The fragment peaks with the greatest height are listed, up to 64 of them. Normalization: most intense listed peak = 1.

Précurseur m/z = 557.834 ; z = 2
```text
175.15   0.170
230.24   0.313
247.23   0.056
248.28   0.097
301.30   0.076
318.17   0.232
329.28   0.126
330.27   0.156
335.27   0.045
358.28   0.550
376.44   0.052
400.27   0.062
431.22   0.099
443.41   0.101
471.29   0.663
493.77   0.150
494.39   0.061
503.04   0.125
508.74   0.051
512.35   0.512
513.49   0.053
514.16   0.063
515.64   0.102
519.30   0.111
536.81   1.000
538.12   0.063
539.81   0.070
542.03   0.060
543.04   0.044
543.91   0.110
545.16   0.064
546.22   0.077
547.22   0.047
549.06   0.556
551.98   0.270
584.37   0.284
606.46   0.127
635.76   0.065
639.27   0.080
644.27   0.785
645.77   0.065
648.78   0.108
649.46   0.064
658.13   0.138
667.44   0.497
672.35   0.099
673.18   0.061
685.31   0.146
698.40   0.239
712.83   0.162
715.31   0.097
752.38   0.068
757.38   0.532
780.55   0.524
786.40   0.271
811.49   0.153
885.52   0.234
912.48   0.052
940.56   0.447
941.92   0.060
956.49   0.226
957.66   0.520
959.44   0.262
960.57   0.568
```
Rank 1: (tmt)-QLPVIC(cam)R
Conf.: 95%
Mods: a TMT 6/10/11-plex tag on the N-terminus and carbamidomethylation on C6
Calculated monoisotopic mass: 1113.6531 Da
Matched intensity: 41%
Cleavages seen: 5 of 6
Neutral mass: 1113.653 Da
Assignments: y1 175.15; y2-NH3 318.17; a1 330.27; y2 335.27; b1 358.28; y3-NH3 431.22; a2 443.41; b2 471.29; precursor-H2O^2+ 549.06; y5 644.27; b4-H2O 649.46; b4 667.44; y6 757.38; b5 780.55; a6 912.48; b6 940.56

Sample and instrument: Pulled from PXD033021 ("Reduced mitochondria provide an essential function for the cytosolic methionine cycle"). Sample source (organism): Paratrimastix pyriformis. The sample: material: cells; tmt channels: differential centrifugation subcellular fractions (LOPIT). Digestion was done with trypsin. Fragmentation by CID; spectra measured on Orbitrap Fusion. Fragment m/z values are accurate only to about 0.5.